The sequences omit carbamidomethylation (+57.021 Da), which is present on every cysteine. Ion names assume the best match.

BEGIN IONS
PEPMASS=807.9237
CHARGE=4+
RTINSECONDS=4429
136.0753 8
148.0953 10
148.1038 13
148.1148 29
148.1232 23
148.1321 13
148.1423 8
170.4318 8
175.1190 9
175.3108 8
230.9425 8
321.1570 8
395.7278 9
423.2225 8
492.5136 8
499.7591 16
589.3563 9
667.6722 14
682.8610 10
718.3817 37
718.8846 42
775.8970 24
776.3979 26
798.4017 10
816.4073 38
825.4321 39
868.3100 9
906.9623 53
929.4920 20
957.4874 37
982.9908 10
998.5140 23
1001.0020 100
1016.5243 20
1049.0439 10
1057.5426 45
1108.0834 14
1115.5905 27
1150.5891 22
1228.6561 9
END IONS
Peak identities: y(1) +R at 175.1190, y(12)(2+) at 682.8610, y(13)(2+) +A at 718.3817, y(14)(2+) +D at 775.8970, y(15)(2+) +V at 825.4321, y(16)(2+) +Y at 906.9623, y(17)(2+) +T at 957.4874, y(18)(2+) +S at 1001.0020, y(18)(3+) at 667.6722, y(19)(2+) +I at 1057.5426, y(21)(2+) +SV at 1150.5891, b(8) at 816.4073, b(9) +I at 929.4920, b(10) +S at 1016.5243, b(11) +V at 1115.5905, b(8)-H2O at 798.4017, b(10)-H2O at 998.5140, b(10)-H2O(2+) at 499.7591, Imm-Y at 136.0753, y(13)(2+) 13C at 718.8846, y(14)(2+) 13C at 776.3979
Candidate: KGETLADTISVISTYVDAIVMRHPQEGAAR (prob. 90%)
PTMs: none; Matched intensity: 75%; Backbone bonds with an ion: 12 of 29; From protein: Aspartate carbamoyltransferase catalytic subunit (pyrB, P0A788); Precursor neutral mass: 3227.666 Da

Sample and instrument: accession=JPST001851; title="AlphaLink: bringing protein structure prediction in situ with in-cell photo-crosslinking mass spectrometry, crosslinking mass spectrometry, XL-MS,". Species of origin: Escherichia coli. The sample: run type: fraction series; strain: K12; material: cells; treatment: photo-leucine labelling and in-cell UV crosslinking; dose: 0.75 mM photo-leucine; time: 22 h growth; medium: M9 minimal medium with 0.2% glucose; extract: membrane fraction, crosslinked peptides enriched by SCX and SEC; fraction: SCX20_SEC6. The protease used was trypsin. The instrument in this experiment was Orbitrap Fusion Lumos.